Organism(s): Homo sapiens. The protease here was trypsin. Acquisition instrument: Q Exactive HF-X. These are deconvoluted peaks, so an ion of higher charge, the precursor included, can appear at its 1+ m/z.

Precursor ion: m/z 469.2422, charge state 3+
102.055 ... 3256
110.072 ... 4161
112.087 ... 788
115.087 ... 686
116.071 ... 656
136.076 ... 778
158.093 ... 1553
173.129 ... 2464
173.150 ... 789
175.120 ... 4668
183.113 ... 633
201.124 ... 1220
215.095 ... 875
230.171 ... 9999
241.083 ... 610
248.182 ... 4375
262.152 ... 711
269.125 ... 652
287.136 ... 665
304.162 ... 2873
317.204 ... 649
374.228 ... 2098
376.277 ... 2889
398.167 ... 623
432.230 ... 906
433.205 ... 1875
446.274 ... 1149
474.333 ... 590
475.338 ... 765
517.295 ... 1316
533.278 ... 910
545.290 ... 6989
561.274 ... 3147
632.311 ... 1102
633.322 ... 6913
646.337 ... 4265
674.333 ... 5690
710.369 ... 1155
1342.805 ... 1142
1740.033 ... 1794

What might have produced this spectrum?
[TMT6plex]-SGGNEVSIEER (99%)

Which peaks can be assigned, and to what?
m/z 102.055: imm(E)
m/z 112.087: imm(R-17)
m/z 158.093: y1-17
m/z 175.120: y1
m/z 230.171: cleaved tag
m/z 287.136: y2-17
m/z 304.162: y2
m/z 317.204: b1
m/z 374.228: b2
m/z 433.205: y3
m/z 517.295: a4
m/z 545.290: b4
m/z 633.322: y5
m/z 646.337: a5
m/z 674.333: b5

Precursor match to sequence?
With a calculated m/z of 469.2422, the error comes to 0.0 ppm.

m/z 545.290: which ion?
At m/z 545.290 the ion is b4, which denotes the first 4 residues (SGGN), charge 1+.

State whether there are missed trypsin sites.
There are none.

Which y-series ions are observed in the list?
y1, y2, y3 and y5.